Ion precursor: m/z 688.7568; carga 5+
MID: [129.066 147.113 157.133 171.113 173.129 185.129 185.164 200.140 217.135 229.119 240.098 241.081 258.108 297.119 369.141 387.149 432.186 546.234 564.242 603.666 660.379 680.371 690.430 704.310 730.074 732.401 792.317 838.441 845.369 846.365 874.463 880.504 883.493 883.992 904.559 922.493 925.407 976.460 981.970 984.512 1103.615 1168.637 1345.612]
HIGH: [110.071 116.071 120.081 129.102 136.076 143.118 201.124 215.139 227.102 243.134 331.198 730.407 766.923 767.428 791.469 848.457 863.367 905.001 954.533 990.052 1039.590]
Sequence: QGQYSPMAIEEQVAVIYAGVRGYLDKLEPSK
Probability correct: 90%
Could also be: n/a
PTMs: none
Molecular formula: C154H243N39O48S
Error: -0.5 ppm
Intensity explained: 47%
Backbone bonds with an ion: 13 of 30
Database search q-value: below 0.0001
Precursor neutral mass: 3438.748 Da
Residues whose order the peaks leave open: Q1-S5, P6-M7, A18-E28, P29-S30
Peak identities: 905.001 [y(16)^2], 848.457 [y(15)^2], 990.052 [y(18)^2], 954.533 [y(17)^2], 863.367 [b(8)], 1039.590 [y(19)^2], 767.428 [y(14)^2 isotope], 129.102 [y(1)-18], 766.923 [y(14)^2], 136.076 [immonium Y], 331.198 [y(3)], 147.113 [y(1)], 369.141 [internal EEQ-18], 976.460 [b(9)], 660.379 [y(18)^3], 603.666 [y(16)^3], 387.149 [internal EEQ], 1103.615 [y(20)^2], 564.242 [b(5)], 297.119 [b(3)-17], 846.365 [b(8)-18 isotope], 845.369 [b(8)-18], 546.234 [b(5)-18], 883.493 [y(24)^3]

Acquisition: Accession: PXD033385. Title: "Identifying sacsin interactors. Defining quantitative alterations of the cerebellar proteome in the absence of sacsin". Species in the dataset: Homo sapiens and Mus musculus. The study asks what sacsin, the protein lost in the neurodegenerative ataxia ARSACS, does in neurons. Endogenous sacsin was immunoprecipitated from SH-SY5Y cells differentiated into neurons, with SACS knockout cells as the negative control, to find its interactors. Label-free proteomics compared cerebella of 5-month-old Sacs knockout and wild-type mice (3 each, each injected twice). Conditions of this sample: strain: C57BL/6; material: cerebellum; genotype: wild type; extract: whole tissue lysate (8 M urea); method: Orbitrap Exploris 480. The digesting enzyme was trypsin. Fragmented by HCD.